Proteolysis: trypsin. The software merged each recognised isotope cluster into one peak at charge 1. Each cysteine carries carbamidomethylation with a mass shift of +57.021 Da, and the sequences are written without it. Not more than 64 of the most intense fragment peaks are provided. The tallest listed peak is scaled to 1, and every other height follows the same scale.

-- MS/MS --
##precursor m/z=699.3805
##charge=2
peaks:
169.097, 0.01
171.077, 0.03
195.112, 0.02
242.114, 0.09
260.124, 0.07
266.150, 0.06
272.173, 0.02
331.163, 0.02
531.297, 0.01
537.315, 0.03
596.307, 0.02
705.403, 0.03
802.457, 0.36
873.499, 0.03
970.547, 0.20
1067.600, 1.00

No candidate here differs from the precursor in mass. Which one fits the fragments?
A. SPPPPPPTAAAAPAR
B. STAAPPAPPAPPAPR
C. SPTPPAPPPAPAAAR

B, STAAPPAPPAPPAPR.

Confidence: 0.99
Interpreted peaks:
| m/z | ion |
|---|---|
| 1067.600 | y11 |
| 802.457 | y8 |
| 970.547 | y10 |
| 242.114 | b3-H2O |
| 260.124 | b3 |
| 266.150 | internal APP |
| 705.403 | y7 |
| 873.499 | y9 |
| 537.315 | y5 |
| 171.077 | b2-H2O |
| 596.307 | b7 |
| 331.163 | b4 |
| 272.173 | y2 |
| 195.112 | internal PP |
| 169.097 | internal AP |
| 531.297 | internal PPAPPA |